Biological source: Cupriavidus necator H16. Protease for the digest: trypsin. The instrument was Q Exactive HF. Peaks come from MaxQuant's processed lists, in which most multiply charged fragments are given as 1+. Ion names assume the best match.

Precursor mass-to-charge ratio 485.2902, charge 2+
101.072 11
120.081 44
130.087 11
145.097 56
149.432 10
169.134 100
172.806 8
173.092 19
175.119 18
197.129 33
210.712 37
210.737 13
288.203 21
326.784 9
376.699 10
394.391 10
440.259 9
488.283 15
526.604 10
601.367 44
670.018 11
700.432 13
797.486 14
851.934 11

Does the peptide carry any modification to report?
Modifications to report: none.

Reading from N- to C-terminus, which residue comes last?
R, that is, arginine.

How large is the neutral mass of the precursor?
Neutral mass: 968.566 Da; formula: (m/z − 1.00728) × 2.

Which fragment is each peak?
145.097 → a(2)
173.092 → b(2)
175.119 → y(1)
288.203 → y(2)
488.283 → y(4)
601.367 → y(5)
700.432 → y(6)
797.486 → y(7)

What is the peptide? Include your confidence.
* TAPVLAELR: 99%

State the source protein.
Shikimate dehydrogenase (NADP(+)) (aroE, Q0K6Y5), residues 278 to 286.

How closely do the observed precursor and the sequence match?
By calculation the m/z is 485.2900, which means an error of +0.4 ppm.

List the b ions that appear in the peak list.
b2.